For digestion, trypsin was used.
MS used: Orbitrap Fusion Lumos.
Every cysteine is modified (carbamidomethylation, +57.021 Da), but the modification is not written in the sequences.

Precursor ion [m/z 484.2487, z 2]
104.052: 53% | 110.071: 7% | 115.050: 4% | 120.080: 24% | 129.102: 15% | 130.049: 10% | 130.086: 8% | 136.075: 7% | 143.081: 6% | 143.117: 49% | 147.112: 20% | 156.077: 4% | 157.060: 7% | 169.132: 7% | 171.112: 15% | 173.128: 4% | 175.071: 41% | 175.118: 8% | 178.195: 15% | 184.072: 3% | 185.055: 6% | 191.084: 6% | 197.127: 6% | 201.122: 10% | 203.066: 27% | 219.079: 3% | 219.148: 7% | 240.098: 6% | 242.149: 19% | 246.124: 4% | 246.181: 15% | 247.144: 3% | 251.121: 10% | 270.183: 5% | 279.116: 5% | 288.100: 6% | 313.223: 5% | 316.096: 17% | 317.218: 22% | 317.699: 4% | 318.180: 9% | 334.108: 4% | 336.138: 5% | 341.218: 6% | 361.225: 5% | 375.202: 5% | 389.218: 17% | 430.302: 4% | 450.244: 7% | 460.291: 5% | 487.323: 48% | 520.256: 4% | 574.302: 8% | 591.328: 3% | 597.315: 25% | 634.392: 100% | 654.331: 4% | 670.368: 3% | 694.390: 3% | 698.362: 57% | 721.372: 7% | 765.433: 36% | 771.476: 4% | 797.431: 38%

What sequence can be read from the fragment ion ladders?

The neutral mass of the precursor (m/z 484.2487, 2+) is 966.483 Da.

The y-ion series, read from the C-terminus, with a start of 19.018 (water plus a proton):
y1 147.112: +128.094 = K
y2 246.181: +99.069 = V
y3 317.218: +71.037 = A
y4 430.302: +113.084 = L/I
y5 487.323: +57.021 = G
y6 634.392: +147.069 = F
y7 765.433: +131.041 = M
From the last y ion to the whole peptide (MH+): 202.06 = possibly D + S (order not shown)

The b series goes from the N-terminus, and its starting value is a proton (1.007):
b2 203.066: +202.059 = possibly A + M, or D + S (order not shown)
b3 334.108: +131.042 = M

So far the sequence reads [202.059 Da]MFGLAVK, with masses in place of the unread parts. Mass does not tell L from I, so L stands for either.

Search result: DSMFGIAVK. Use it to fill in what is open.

DS weighs 202.059, for the gap of 202.059.
Peptide mass: 966.484 Da (calculated).

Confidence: secure
Annotation:
104.05 imm M
120.08 imm F
129.10 y(1)-H2O
130.09 y(1)-NH3
147.11 y(1)
175.07 a(2)
185.06 b(2)-H2O
191.08 int SM-CO
203.07 b(2)
219.08 int SM
242.15 int GIA
246.18 y(2)
251.12 int MF-CO
279.12 int MF
316.10 b(3)-H2O
317.22 y(3)
317.70 y(6)^2
318.18 int FGI
334.11 b(3)
336.14 int MFG
341.22 int GIAV
389.22 int FGIA
430.30 y(4)
487.32 y(5)
634.39 y(6)
765.43 y(7)
Further peaks fit a co-eluting peptide: GIVTFQFR [z=2] - b(2) 171.11, y(1) 175.12, b(3) 270.18, y(3) 450.24, y(4) 597.32, y(5) 698.36, y(6) 797.43